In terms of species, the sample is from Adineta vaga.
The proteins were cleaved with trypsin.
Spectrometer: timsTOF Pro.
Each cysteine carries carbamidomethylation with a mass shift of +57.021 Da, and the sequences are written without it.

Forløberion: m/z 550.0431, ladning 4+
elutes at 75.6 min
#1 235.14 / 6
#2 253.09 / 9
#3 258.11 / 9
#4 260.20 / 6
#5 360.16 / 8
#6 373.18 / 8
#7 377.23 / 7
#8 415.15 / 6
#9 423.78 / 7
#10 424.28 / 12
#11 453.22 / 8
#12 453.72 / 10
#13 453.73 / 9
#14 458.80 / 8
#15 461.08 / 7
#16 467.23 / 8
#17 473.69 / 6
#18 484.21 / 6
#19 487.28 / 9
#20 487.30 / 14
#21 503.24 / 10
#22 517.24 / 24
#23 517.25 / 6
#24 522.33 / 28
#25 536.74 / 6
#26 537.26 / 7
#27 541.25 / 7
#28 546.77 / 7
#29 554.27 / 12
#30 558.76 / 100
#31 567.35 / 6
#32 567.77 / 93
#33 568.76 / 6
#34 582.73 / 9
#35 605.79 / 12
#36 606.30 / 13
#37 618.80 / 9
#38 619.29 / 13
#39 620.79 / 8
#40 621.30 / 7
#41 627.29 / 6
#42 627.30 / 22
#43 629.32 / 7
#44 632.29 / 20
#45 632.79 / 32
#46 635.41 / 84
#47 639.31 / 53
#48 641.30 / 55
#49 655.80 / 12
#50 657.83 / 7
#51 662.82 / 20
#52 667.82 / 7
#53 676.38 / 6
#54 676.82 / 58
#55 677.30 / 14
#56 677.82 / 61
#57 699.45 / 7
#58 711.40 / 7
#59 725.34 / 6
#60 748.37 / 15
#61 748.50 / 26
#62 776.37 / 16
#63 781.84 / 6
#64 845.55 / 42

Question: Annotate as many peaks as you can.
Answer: 260.20 is y(2) +LK | 522.33 is y(4) +YV | 635.41 is y(5) +L | 748.50 is y(6) +I | 845.55 is y(7) +P | 458.80 is y(8)²⁺ +A | 711.40 is y(12)²⁺ | 253.09 is b(2) +HD | 639.31 is b(6) | 776.37 is b(7) +H | 517.24 is b(9)²⁺ +QE | 567.77 is b(10)²⁺ +T | 641.30 is b(11)²⁺ +F | 676.82 is b(12)²⁺ +A | 725.34 is b(13)²⁺ +P | 621.30 is b(6)-H2O | 558.76 is b(10)-H2O²⁺ | 632.29 is b(11)-H2O²⁺ | 632.79 is b(11)-NH3²⁺ | 667.82 is b(12)-H2O²⁺ | 748.37 is a(7)

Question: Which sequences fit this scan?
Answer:
1) HDSSIVHQETFAPILYVLK - 0.90

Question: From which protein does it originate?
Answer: Aldehyde dehydrogenase domain-containing protein (EDS130_LOCUS41485, A0A815RWS8, Adineta ricciae), residues 424 to 442 (shared; other genes: 2).

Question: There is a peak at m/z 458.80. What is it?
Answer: For m/z 458.80, the assignment is y(8)²⁺: the last 8 residues (APILYVLK), charge 2+.